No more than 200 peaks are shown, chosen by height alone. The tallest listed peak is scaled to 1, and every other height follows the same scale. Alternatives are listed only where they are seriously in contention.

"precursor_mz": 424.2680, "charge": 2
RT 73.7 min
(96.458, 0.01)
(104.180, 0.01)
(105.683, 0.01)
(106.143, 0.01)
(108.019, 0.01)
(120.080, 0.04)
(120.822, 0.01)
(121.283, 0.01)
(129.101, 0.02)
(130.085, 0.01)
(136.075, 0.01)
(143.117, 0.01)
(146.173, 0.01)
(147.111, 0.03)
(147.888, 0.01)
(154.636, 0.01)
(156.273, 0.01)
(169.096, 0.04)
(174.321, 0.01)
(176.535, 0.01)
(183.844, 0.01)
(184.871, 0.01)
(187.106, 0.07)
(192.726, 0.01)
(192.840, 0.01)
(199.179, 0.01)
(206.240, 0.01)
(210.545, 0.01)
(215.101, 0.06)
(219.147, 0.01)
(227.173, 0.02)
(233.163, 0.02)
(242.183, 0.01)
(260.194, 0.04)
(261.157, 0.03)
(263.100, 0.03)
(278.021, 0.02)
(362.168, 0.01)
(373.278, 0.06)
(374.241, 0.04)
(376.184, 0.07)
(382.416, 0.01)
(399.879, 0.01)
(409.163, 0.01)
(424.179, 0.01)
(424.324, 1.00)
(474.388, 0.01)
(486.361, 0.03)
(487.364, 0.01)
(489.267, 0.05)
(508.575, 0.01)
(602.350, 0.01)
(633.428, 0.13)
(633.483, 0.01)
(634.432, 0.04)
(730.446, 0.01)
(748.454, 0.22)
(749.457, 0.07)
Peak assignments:
m/z 120.080: immonium F
m/z 129.101: y1-18
m/z 130.085: y1-17
m/z 147.111: y1
m/z 187.106: a2
m/z 199.179: int IL-28
m/z 215.101: b2
m/z 227.173: int IL
m/z 233.163: int FI-28
m/z 242.183: y2-18
m/z 260.194: y2
m/z 261.157: int FI
m/z 263.100: int DF
m/z 362.168: b3
m/z 373.278: y3
m/z 374.241: int FIL
m/z 376.184: int DFI
m/z 486.361: y4
m/z 487.364: y4 M+1
m/z 489.267: int DFIL
m/z 633.428: y5
m/z 634.432: y5 M+1
m/z 730.446: y6-18
m/z 748.454: y6
m/z 749.457: y6 M+1
Plausible peptides:
1. VDFILLK 99%
Chemical formula: C42H70N8O10; Theoretical neutral mass: 846.5215 Da; Backbone bonds with an ion: 6 of 6; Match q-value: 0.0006

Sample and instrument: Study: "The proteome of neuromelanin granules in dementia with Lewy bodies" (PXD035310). Taxon: Homo sapiens. Exploratory study of the proteome of neuromelanin granules and the surrounding substantia nigra tissue, isolated by laser microdissection from post-mortem brains of dementia with Lewy bodies cases and healthy controls. Global label-free data-dependent proteomics was validated by targeted parallel reaction monitoring. Proteolysis: trypsin. Instrument and fragmentation method: Orbitrap Fusion Lumos, HCD.